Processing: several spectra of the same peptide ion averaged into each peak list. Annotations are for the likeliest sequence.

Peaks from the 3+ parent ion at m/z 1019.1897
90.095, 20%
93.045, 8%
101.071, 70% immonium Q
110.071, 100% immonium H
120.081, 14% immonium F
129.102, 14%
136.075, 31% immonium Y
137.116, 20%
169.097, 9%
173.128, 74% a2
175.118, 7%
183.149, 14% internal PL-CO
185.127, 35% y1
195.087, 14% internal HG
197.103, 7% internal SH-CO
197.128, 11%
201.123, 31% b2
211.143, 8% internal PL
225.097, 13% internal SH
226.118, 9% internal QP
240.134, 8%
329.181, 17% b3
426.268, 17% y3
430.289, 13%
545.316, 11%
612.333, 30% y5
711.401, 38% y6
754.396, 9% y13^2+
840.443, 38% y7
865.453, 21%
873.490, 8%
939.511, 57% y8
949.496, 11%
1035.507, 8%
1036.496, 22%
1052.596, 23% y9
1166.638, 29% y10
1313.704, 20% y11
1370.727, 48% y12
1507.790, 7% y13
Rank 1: TVQPLM(ox)KDGAALGYSHGFNIVEVGEQIR(+10)
Confidence: high
Modifications: oxidation on M6 and a heavy SILAC label on R28
Molecular formula: C128[13C]6H213N33[15N]4O42S
Calculated monoisotopic mass: 3054.5472 Da

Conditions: The sample originates from Escherichia coli. Which fragmentation method? HCD.